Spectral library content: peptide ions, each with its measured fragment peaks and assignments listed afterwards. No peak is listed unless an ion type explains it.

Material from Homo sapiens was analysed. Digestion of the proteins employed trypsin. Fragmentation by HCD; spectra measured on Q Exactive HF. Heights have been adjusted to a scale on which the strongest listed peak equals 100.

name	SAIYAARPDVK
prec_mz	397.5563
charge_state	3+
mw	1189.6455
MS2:
129.10 | 30 y1-18
130.09 | 16 y1-17
131.08 | 36 a2
136.08 | 100 imm Y
147.11 | 32 y1
159.08 | 12 b2
246.18 | 27 y2
460.26 | 10 y8^2+
685.40 | 6 y6
756.44 | 21 y7
919.50 | 14 y8
$$$$
Confidence in the match: confident, 99%

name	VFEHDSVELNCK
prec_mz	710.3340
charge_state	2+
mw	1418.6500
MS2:
110.07 | 100 imm H
120.08 | 61 imm F
129.10 | 57 y1-18
147.11 | 45 y1
219.15 | 68 a2
247.14 | 48 b2
249.10 | 23 internal-EH-18
250.12 | 47 y2
253.09 | 18 internal-HD
267.11 | 23 internal-EH
347.14 | 14 y3-17
364.17 | 25 y3
477.25 | 39 y4
513.24 | 15 b4
522.74 | 57 y9^2+
587.27 | 23 y10^2+
606.30 | 21 y5
628.27 | 24 b5
697.30 | 15 b6-18
792.39 | 34 y7
814.38 | 24 b7
907.42 | 53 y8
943.42 | 26 b8
1044.47 | 29 y9
1173.51 | 21 y10
$$$$
Confidence in the match: confident, 99%

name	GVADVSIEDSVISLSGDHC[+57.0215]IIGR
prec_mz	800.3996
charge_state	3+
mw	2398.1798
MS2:
110.07 | 19 imm H
129.10 | 85 a2
157.10 | 100 b2
175.12 | 25 y1
232.14 | 20 y2
240.13 | 83 internal-LSG-18
258.15 | 46 internal-LSG
343.16 | 38 b4
414.24 | 22 a5
442.22 | 18 b5
755.40 | 24 y6
814.92 | 20 y15^2+
879.43 | 31 y16^2+
927.45 | 27 y8
979.49 | 52 y18^2+
1014.48 | 46 y9
1127.57 | 21 y10
1214.59 | 65 y11
1327.68 | 35 y12
$$$$
Confidence in the match: confident, 99%